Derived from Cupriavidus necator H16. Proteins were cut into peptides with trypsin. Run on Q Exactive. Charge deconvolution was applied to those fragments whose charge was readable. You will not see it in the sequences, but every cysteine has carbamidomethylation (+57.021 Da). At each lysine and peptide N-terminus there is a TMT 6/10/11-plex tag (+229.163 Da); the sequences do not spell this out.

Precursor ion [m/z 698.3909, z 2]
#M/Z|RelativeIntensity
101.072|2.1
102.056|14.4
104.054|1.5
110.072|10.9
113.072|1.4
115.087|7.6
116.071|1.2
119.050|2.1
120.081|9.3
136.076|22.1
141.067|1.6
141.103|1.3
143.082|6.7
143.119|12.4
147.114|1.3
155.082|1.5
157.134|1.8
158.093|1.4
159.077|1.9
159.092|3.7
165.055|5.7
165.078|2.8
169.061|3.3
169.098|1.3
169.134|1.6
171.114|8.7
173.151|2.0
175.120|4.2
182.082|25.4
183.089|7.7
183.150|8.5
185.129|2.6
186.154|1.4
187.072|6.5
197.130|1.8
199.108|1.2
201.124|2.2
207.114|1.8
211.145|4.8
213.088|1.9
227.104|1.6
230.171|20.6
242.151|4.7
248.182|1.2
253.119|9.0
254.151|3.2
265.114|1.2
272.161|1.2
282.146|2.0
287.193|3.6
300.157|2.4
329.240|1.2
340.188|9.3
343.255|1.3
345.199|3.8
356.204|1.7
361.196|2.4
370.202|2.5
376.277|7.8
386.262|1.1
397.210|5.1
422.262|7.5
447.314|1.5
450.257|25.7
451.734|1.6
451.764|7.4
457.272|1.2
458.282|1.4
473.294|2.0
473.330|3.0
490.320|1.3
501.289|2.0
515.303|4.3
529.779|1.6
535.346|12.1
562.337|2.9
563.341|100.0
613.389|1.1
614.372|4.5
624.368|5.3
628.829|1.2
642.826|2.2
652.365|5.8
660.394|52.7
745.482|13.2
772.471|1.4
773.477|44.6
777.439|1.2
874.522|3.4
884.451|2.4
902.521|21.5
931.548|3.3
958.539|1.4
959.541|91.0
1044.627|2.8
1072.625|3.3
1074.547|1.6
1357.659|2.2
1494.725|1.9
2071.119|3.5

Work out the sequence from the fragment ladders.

For precursor m/z 698.3909 and charge 2+: neutral mass 1394.767 Da.

The b series is read from the N-terminus and starts from a proton (1.007):
b1 287.193: +286.186 = G with the terminal +229.16
b2 450.257: +163.064 = Y
b3 563.341: +113.084 = L/I
b4 660.394: +97.053 = P
b5 773.477: +113.083 = L/I
b6 902.521: +129.044 = E
b7 959.541: +57.020 = G
b8 1072.625: +113.084 = L/I
Mass difference, last b ion to MH+ minus H2O: 305.14 = a stretch of undetermined residues

From these steps alone: GYLPLEGL{305.14}. L stands for leucine or isoleucine, which have the same mass.

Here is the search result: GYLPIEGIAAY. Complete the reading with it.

AAY accounts for the 305.14 gap (calc. 305.138).
Total: 1394.765 Da calculated, 1394.767 Da from the precursor.

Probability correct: 0.99
Explained peaks: 102.056 (immonium E) | 115.087 (AA-CO internal) | 136.076 (immonium Y) | 143.082 (AA internal) | 143.119 (GI-CO internal) | 157.134 (IA-CO internal) | 159.077 (EG-CO internal) | 169.061 (EG-H2O internal) | 171.114 (GI internal) | 182.082 (y1) | 183.150 (LP-CO internal) | 185.129 (IA internal) | 187.072 (EG internal) | 211.145 (LP internal) | 230.171 (whole tag) | 242.151 (GIA internal) | 253.119 (y2) | 282.146 (IEG-H2O internal) | 287.193 (b1) | 300.157 (IEG internal) | 340.188 (PIE internal) | 397.210 (PIEG internal) | 422.262 (a2) | 450.257 (b2) | 535.346 (a3) | 563.341 (b3) | 660.394 (b4) | 745.482 (a5) | 773.477 (b5) | 874.522 (a6) | 902.521 (b6) | 931.548 (a7) | 959.541 (b7) | 1044.627 (a8) | 1072.625 (b8)